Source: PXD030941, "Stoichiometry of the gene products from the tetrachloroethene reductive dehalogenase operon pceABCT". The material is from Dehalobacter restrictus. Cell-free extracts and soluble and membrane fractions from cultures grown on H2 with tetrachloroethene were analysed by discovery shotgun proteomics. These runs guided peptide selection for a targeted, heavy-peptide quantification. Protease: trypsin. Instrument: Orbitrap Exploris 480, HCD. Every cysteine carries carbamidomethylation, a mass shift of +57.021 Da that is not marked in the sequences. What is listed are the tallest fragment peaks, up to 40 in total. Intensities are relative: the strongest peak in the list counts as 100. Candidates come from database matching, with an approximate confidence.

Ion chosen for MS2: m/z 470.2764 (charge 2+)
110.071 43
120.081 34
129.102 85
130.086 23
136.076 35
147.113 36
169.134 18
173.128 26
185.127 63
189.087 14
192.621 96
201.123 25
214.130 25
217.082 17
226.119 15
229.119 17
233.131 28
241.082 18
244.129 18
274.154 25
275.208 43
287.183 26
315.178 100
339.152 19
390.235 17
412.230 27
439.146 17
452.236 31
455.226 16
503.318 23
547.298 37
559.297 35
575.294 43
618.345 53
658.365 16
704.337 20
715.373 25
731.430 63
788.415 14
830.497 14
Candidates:
- MGAHILGIK | weak, 60%
Measured neutral mass: 938.538 Da
Peaks accounted for: 110.071 (immonium H), 129.102 (y1-H2O), 130.086 (y1-NH3), 147.113 (y1)
Likely interfering peptide: GRTPYEEDTVIDLDKK [z=4] - 214.130 (b2), 275.208 (y2), 315.178 (b3), 390.235 (y3), 412.230 (b4), 503.318 (y4), 575.294 (b5), 618.345 (y5), 704.337 (b6), 731.430 (y6), 830.497 (y7)